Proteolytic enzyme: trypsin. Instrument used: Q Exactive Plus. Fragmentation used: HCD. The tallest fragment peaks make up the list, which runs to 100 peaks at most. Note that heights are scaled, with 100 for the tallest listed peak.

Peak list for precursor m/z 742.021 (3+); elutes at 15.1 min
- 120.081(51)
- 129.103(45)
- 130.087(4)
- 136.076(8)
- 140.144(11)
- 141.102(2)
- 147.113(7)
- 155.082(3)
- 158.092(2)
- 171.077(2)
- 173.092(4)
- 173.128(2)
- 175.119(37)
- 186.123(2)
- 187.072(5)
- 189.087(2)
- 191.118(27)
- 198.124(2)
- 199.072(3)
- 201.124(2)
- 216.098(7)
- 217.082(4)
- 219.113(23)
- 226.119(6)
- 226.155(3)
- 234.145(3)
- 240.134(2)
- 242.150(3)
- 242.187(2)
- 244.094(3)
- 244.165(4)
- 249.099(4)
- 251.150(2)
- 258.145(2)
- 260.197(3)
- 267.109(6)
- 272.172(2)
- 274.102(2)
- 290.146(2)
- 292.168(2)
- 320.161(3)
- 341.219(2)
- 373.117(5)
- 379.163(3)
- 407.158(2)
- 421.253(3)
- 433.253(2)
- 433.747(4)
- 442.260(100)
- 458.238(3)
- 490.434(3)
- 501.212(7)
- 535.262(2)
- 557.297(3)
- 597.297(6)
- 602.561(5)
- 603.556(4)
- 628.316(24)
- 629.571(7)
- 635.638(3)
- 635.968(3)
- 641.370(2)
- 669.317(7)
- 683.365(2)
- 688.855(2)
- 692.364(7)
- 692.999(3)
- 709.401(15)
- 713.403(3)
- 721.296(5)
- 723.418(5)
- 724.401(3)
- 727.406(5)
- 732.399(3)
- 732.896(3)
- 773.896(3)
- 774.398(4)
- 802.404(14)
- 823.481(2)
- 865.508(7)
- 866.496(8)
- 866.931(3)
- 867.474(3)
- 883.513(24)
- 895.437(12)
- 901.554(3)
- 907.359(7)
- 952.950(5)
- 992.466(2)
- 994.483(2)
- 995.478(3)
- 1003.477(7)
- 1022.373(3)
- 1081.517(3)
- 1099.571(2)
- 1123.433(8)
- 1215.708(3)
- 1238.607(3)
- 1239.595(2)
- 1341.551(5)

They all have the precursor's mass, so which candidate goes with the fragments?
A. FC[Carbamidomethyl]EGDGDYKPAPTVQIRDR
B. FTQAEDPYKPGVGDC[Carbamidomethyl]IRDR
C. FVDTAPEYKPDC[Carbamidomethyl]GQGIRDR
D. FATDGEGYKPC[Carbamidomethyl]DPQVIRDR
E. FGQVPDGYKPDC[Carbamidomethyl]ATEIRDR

D = FATDGEGYKPC[Carbamidomethyl]DPQVIRDR. The b and y ion matches total 2 for A, 2 for B, 2 for C, 15 for D and 3 for E.

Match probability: 0.99
Peak annotations: Imm-F (120.081), Imm-Y (136.076), int AT-H2O (155.082), y1-NH3 (158.092), int AT (173.092), y1 (175.119), int GE (187.072), int TD-CO (189.087), a2 (191.118), int PQ-CO (198.124), int TD-H2O (199.072), int TD (217.082), b2 (219.113), int PQ (226.119), int KP (226.155), int GEG (244.094), int TDG (274.102), y2 (290.146), a3 (292.168), b3 (320.161), int QVI (341.219), int PC[Carbamidomethyl]D (373.117), int GEGY (407.158), y7-H2O^2 (433.253), y7-NH3^2 (433.747), y7^2 (442.260), int KPC[Carbamidomethyl]D (501.212), y10^2 (628.316), y16^3 (635.638), y16^3 iso1 (635.968), y5-NH3 (641.370), y17^3 (669.317), y11^2 (692.364), y18^3 (692.999), int PQVIRD (709.401), y12^2 (773.896), y12^2 iso1 (774.398), y13^2 (802.404), y7-H2O (865.508), y14^2 (866.931), y7 (883.513), y15^2 (895.437), y16^2 (952.950), y17^2 (1003.477), y10-NH3 (1238.607), b12 (1341.551)